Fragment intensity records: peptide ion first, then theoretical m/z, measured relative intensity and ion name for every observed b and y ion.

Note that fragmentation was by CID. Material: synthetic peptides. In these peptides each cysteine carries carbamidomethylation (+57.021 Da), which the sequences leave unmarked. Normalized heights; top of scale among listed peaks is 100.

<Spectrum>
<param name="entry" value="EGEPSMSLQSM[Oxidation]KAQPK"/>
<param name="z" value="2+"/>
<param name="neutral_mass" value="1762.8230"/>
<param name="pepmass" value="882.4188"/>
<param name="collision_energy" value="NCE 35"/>
<peak_mz>316.114 372.224 413.167 443.261 467.245 500.199 567.303 571.356 631.239 661.292 676.339 696.810 718.271 718.392 724.865 760.840 789.387 805.424 809.366 831.355 933.482 959.414 1046.446 1046.566 1133.598 1193.481 1264.639 1321.576 1392.613 1448.724 1520.672 1617.725</peak_mz>
<rel_int>4 9 3 9 6 5 4 14 11 10 5 5 17 17 100 6 35 36 17 11 13 10 8 8 21 5 4 7 8 5 42 2</rel_int>
<label>"b3+" "y3+" "b4+" "y4+" "y8++" "b5+" "y10++" "y5+" "b6+" "b12++" "y12++" "b13++" "b7+" "y6+" "y13++" "b14++" "y14++" "y7+" "b15++" "b8+" "y8+" "b9+" "b10+" "y9+" "y10+" "b11+" "y11+" "b12+" "b13+" "y13+" "b14+" "b15+"</label>
</Spectrum>

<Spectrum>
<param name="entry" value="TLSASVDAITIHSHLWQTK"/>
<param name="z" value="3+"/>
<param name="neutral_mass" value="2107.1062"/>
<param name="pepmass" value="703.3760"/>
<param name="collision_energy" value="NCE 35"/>
<peak_mz>215.139 248.160 302.171 338.195 373.208 376.219 450.240 460.240 518.770 559.309 562.298 575.312 605.327 648.843 674.336 675.382 717.896 745.373 773.915 775.410 812.441 824.944 858.457 866.954 868.460 899.473 903.979 959.504 981.508 1004.037 1036.532 1072.589 1149.616 1250.664 1549.812 1648.881</peak_mz>
<rel_int>12 1 3 1 3 1 2 4 4 6 3 2 1 1 6 7 17 2 2 94 3 72 5 3 100 3 67 1 3 3 3 1 1 1 1 1</rel_int>
<label>"b2+" "y2+" "b3+" "y5++" "b4+" "y3+" "y7++" "b5+" "y8++" "b6+" "y4+" "y9++" "b12++" "b13++" "b7+" "y5+" "y12++" "b8+" "b15++" "y13++" "y6+" "y14++" "b9+" "b16++" "y15++" "y7+" "y16++" "b10+" "b18++" "y18++" "y8+" "b11+" "y9+" "y10+" "y13+" "y14+"</label>
</Spectrum>

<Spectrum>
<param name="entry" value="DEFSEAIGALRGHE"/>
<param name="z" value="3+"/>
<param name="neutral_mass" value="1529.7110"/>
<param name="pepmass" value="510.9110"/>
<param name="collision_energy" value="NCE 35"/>
<peak_mz>148.060 245.077 285.119 306.167 341.685 342.141 370.196 392.145 426.738 462.257 479.177 526.778 570.294 595.296 608.220 611.326 623.807 643.828 679.257 682.363 692.336 708.349 739.385 792.341 849.362 852.469 920.400 923.506 1139.580</peak_mz>
<rel_int>1 13 1 1 1 1 2 3 2 6 2 3 21 1 1 1 1 100 1 2 5 1 1 1 1 1 1 1 1</rel_int>
<label>"y1+" "b2+" "y2+" "y5++" "y6++" "y3+" "y7++" "b3+" "y8++" "y9++" "b4+" "y10++" "y11++" "b11++" "b5+" "y5+" "b12++" "y12++" "b6+" "y6+" "b13++" "y13++" "y7+" "b7+" "b8+" "y8+" "b9+" "y9+" "y11+"</label>
</Spectrum>

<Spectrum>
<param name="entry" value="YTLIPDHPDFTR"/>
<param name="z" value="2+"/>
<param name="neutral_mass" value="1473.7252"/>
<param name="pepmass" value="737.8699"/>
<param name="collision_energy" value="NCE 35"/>
<peak_mz>265.118 276.167 378.202 386.690 420.716 423.235 444.204 469.243 491.286 492.730 526.756 538.262 549.272 588.339 600.290 605.814 635.315 650.814 656.338 703.366 772.374 840.425 887.401 937.478 984.453 1052.505 1097.537 1199.573 1210.621 1300.621 1311.669</peak_mz>
<rel_int>1 1 8 2 1 4 1 1 7 12 1 1 7 1 1 5 10 1 1 1 18 3 2 1 100 3 3 1 2 1 1</rel_int>
<label>"b2+" "y2+" "b3+" "y6++" "b7++" "y3+" "y7++" "b8++" "b4+" "y8++" "b9++" "y4+" "y9++" "b5+" "b10++" "y10++" "y5+" "b11++" "y11++" "b6+" "y6+" "b7+" "y7+" "b8+" "y8+" "b9+" "y9+" "b10+" "y10+" "b11+" "y11+"</label>
</Spectrum>

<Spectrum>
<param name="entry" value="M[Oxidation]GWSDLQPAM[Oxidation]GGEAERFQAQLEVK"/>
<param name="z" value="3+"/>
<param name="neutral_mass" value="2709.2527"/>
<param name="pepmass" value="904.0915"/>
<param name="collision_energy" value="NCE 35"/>
<peak_mz>344.205 375.224 391.143 478.175 488.308 559.819 593.202 616.366 624.341 659.859 687.404 706.286 724.381 752.891 781.402 815.462 834.345 854.920 890.438 931.398 938.965 948.406 962.531 1002.435 1012.435 1047.954 1059.536 1111.983 1118.632 1149.470 1168.525 1206.492 1233.047 1247.674 1253.605 1263.513 1282.581 1318.711 1392.556 1447.754 1463.593 1504.775 1561.797 1592.636 1748.737 1895.805</peak_mz>
<rel_int>1 1 8 1 1 1 4 1 1 2 3 5 1 2 6 2 14 4 2 1 100 1 2 1 1 1 20 1 4 2 1 1 2 1 5 1 3 1 1 1 1 1 1 1 1 1</rel_int>
<label>"y6++" "y3+" "b3+" "b4+" "y4+" "y9++" "b5+" "y5+" "y10++" "y11++" "y6+" "b6+" "y12++" "y13++" "y14++" "y7+" "b7+" "y15++" "y16++" "b8+" "y17++" "b17++" "y8+" "b9+" "b18++" "b19++" "y19++" "b20++" "y9+" "b10+" "b21++" "b11+" "b22++" "y10+" "y22++" "b12+" "b23++" "y11+" "b13+" "y12+" "b14+" "y13+" "y14+" "b15+" "b16+" "b17+"</label>
</Spectrum>

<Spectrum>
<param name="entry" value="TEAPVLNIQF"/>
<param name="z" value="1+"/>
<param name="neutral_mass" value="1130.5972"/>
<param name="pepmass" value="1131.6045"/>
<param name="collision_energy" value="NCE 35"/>
<peak_mz>399.187 407.229 498.256 521.272 611.340 634.356 725.383 733.424 830.477 838.467 901.514 966.525 1030.557</peak_mz>
<rel_int>1 5 3 6 15 14 22 1 89 100 54 58 1</rel_int>
<label>"b4+" "y3+" "b5+" "y4+" "b6+" "y5+" "b7+" "y6+" "y7+" "b8+" "y8+" "b9+" "y9+"</label>
</Spectrum>